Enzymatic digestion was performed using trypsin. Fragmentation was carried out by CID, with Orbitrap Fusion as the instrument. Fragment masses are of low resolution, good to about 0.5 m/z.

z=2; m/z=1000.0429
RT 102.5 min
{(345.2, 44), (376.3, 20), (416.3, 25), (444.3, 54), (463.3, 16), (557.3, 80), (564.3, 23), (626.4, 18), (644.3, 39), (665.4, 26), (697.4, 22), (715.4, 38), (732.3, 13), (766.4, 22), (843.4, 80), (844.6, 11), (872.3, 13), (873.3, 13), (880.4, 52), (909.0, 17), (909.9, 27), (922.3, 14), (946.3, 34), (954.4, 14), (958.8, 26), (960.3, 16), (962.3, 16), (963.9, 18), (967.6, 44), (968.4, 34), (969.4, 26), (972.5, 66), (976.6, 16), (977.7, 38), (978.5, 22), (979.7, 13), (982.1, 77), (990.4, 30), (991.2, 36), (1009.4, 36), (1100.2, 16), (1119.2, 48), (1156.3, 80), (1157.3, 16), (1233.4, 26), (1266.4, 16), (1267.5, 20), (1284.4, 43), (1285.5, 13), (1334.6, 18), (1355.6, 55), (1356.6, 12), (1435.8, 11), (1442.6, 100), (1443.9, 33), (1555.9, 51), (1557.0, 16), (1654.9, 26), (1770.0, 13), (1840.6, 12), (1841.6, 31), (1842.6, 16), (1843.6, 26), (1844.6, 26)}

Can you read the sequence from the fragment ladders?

A precursor at m/z 1000.0429 with charge 2+ means a neutral mass of 1998.071 Da.

y ladder (C-terminus first), start = water + proton (19.018):
y1 376.3: +357.3 = K(+229.16)
y2 463.3: +87.0 = S
y3 564.3: +101.0 = T
y4 665.4: +101.1 = T
y5 766.4: +101.0 = T
y6 880.4: +114.0 = N
y7 1009.4: +129.0 = E
y8 1156.3: +146.9 = F
y9 1284.4: +128.1 = Q
y10 1355.6: +71.2 = A
y11 1442.6: +87.0 = S
y12 1555.9: +113.3 = L/I
y13 1654.9: +99.0 = V
From the last y ion up to MH+: 344.2 = D with the terminal +229.16

b series | from N-terminus | start H+ (1.007):
b1 345.2: +344.2 = D with the terminal +229.16
b2 444.3: +99.1 = V
b3 557.3: +113.0 = L/I
b4 644.3: +87.0 = S
b5 715.4: +71.1 = A
b6 843.4: +128.0 = Q
b7 990.4: +147.0 = F
b 1334.6: +344.2 = a gap, left open
b 1435.8: +101.2 = T
From the final b ion to the full peptide (MH+, water subtracted): 545.3 = a gap, left open

matched_peptide = [+229.1629]-DVISAQFENTTTSK[+229.1629]; calculated_mass = 1998.068 Da. The mass differences alone cannot distinguish L from I.

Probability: 99%
Assignments: 345.2 = b1, 376.3 = y1, 444.3 = b2, 463.3 = y2, 557.3 = b3, 564.3 = y3, 626.4 = b4-H2O, 644.3 = b4, 665.4 = y4, 697.4 = b5-H2O, 715.4 = b5, 766.4 = y5, 843.4 = b6, 880.4 = y6, 972.5 = b7-H2O, 990.4 = b7, 991.2 = p-H2O++, 1009.4 = y7, 1156.3 = y8, 1157.3 = y8 isotope, 1267.5 = y9-NH3, 1284.4 = y9, 1285.5 = y9 isotope, 1334.6 = b10, 1355.6 = y10, 1356.6 = y10 isotope, 1435.8 = b11, 1442.6 = y11, 1555.9 = y12, 1557.0 = y12 isotope, 1654.9 = y13